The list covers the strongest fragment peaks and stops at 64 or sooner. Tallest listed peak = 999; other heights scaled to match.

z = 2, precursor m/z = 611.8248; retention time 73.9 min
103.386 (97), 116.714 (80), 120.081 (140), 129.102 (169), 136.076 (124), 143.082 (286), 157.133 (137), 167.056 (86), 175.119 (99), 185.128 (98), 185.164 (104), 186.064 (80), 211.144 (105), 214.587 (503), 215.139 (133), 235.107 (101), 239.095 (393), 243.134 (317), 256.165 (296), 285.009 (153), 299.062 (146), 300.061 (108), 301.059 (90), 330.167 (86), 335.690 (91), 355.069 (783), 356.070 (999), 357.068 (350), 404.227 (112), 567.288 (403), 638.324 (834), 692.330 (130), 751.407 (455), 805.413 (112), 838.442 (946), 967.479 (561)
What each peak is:
| m/z | ion |
|---|---|
| 175.119 | y1 +R |
| 404.227 | y3 +QT |
| 567.288 | y4 +Y |
| 638.324 | y5 +A |
| 751.407 | y6 +I |
| 838.442 | y7 +S |
| 967.479 | y8 +E |
| 143.082 | b2 +AA |
| 256.165 | b3 +L |
| 157.133 | int. AL-CO |
| 185.128 | int. AL |
| 215.139 | int. LE-CO |
| 235.107 | int. AY |
| 243.134 | int. LE |
| 330.167 | int. LES |
| 136.076 | immonium Y |
Suggested sequence: AALESIAYQTR, probability 0.99
PTMs: none
Molecular formula: C53H87N15O18
Matched intensity: 51%
Backbone bonds with an ion: 8 of 10
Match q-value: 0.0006
Precursor neutral mass: 1221.635 Da

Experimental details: Proteolysis: trypsin. The data come from Q Exactive HF.